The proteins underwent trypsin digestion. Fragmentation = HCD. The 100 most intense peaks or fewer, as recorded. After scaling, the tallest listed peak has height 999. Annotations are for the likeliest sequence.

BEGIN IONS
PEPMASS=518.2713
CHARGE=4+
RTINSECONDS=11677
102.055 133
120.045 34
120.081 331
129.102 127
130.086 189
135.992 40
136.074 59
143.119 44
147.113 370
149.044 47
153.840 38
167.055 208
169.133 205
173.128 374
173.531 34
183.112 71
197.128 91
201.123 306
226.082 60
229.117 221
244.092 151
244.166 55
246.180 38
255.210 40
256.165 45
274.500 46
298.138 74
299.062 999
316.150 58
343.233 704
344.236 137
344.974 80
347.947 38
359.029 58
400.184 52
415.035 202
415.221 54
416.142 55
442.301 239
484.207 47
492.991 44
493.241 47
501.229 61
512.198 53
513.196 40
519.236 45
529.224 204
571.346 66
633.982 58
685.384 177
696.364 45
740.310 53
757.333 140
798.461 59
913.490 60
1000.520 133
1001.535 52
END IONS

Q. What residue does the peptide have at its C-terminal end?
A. The residue is lysine (K).

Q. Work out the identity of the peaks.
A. 147.113: y1 +K; 246.180: y2 +V; 343.233: y3 +P; 442.301: y4 +V; 571.346: y5 +E; 685.384: y6 +N; 798.461: y7 +L; 913.490: y8 +D; 1000.520: y9 +S; 229.117: b2 +LD; 400.184: b4 +GN; 529.224: b5 +E; 757.333: b7 +LD; 129.102: y1-H2O; 130.086: y1-NH3; 512.198: b5-NH3; 740.310: b7-NH3; 201.123: a2; 501.229: a5; 169.133: internal-VP-CO; 197.128: internal-VP; 226.082: internal-NE-H2O; 244.092: internal-NE; 298.138: internal-DLS-H2O; 316.150: internal-DLS; 416.142: internal-DGNE; 102.055: imm(E); 344.236: y3 13C

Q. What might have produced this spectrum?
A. LDGNELDLSLSDLNEVPVK
Confidence: 0.99

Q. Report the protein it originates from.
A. Leucine-rich repeat-containing protein 59 (LRRC59, Q96AG4), residues 15 to 33.

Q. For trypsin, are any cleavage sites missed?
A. No, none.

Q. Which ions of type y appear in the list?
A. y1, y2, y3, y4, y5, y6, y7, y8 and y9.

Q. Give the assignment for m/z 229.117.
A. m/z 229.117 represents b2, namely the first 2 residues (LD), charge 1+.